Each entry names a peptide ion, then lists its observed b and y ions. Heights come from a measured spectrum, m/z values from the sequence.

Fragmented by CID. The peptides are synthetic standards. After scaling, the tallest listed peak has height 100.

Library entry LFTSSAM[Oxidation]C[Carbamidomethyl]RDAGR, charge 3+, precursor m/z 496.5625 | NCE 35
175.1190 | 1 "y1"
209.6059 | 1 "y4++"
232.1404 | 1 "y2"
261.1598 | 14 "b2"
287.6564 | 1 "y5++"
303.1775 | 2 "y3"
362.2074 | 3 "b3"
367.6718 | 1 "y6++"
418.2045 | 1 "y4"
441.1895 | 1 "y7++"
449.2395 | 1 "b4"
476.7080 | 6 "y8++"
520.2240 | 6 "y9++"
535.7415 | 1 "b9++"
536.2715 | 1 "b5"
563.7401 | 13 "y10++"
593.2550 | 1 "b10++"
607.3086 | 1 "b6"
614.2639 | 100 "y11++"
628.7736 | 1 "b11++"
657.2843 | 1 "b12++"
687.7981 | 7 "y12++"
734.3362 | 1 "y6"
754.3440 | 1 "b7"
881.3716 | 1 "y7"

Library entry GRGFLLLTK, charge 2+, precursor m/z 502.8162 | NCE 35
147.1128 | 5 "y1"
214.1299 | 3 "b2"
248.1605 | 36 "y2"
266.1555 | 1 "b5++"
271.1513 | 1 "b3"
294.2100 | 1 "y5++"
322.6976 | 2 "b6++"
361.2445 | 17 "y3"
379.2396 | 4 "b7++"
396.2549 | 1 "y7++"
418.2197 | 3 "b4"
429.7634 | 12 "b8++"
474.3055 | 11 "y8++"
474.3286 | 11 "y4"
531.3038 | 13 "b5"
587.4127 | 4 "y5"
644.3879 | 58 "b6"
734.4811 | 2 "y6"
757.4719 | 100 "b7"
791.5026 | 11 "y7"
858.5196 | 40 "b8"
947.6036 | 1 "y8"

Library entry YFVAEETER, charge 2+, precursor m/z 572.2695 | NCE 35
175.1190 | 1 "y1"
304.1616 | 2 "y2"
311.1390 | 54 "b2"
332.1508 | 1 "y5++"
367.6694 | 1 "y6++"
405.2092 | 6 "y3"
410.2074 | 22 "b3"
417.2036 | 4 "y7++"
481.2445 | 8 "b4"
490.7378 | 2 "y8++"
534.2518 | 14 "y4"
610.2871 | 6 "b5"
663.2944 | 28 "y5"
734.3315 | 74 "y6"
739.3297 | 3 "b6"
833.4000 | 100 "y7"
840.3774 | 2 "b7"
969.4200 | 1 "b8"
980.4683 | 3 "y8"

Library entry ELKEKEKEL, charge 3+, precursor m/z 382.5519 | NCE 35
132.1019 | 4 "y1"
186.1181 | 1 "b3++"
195.1234 | 1 "y3++"
243.1339 | 4 "b2"
250.6394 | 8 "b4++"
259.6447 | 3 "y4++"
261.1445 | 1 "y2"
323.6921 | 11 "y5++"
371.2289 | 66 "b3"
379.2082 | 3 "b6++"
388.2134 | 4 "y6++"
389.2395 | 4 "y3"
443.2556 | 3 "b7++"
452.2609 | 12 "y7++"
500.2715 | 3 "b4"
507.7769 | 100 "b8++"
518.2820 | 11 "y4"
628.3665 | 1 "b5"
646.3770 | 1 "y5"
757.4091 | 1 "b6"
775.4196 | 1 "y6"
885.5040 | 1 "b7"
903.5146 | 1 "y7"